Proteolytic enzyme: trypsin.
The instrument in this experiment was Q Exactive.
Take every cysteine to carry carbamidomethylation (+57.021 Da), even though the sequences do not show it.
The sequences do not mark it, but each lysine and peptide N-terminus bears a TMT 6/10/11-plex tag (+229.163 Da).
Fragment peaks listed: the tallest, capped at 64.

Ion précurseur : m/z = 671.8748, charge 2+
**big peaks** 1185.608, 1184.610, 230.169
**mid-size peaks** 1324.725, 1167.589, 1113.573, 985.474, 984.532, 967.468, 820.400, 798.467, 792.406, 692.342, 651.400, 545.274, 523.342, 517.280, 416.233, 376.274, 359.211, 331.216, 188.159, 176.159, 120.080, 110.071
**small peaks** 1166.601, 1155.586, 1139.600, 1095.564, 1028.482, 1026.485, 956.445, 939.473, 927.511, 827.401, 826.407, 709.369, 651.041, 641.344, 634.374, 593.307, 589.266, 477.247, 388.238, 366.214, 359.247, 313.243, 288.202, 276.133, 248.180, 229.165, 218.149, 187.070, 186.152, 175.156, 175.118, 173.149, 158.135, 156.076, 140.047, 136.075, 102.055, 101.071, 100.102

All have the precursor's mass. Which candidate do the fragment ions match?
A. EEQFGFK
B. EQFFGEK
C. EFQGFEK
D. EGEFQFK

Choice D, EGEFQFK. Compare the matched b and y ions: 6 for A, 4 for B, 4 for C and 12 for D.

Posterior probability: 99%
Peaks accounted for: 376.274 y1, 523.342 y2, 651.400 y3, 798.467 y4, 927.511 y5, 984.532 y6, 359.211 b1, 416.233 b2, 545.274 b3, 692.342 b4, 820.400 b5, 967.468 b6, 359.247 y1-NH3, 634.374 y3-NH3, 331.216 a1, 388.238 a2, 517.280 a3, 792.406 a5, 939.473 a6, 187.070 int(GE), 276.133 int(FQ), 101.071 Imm-Q, 102.055 Imm-E, 120.080 Imm-F, 230.169 whole tag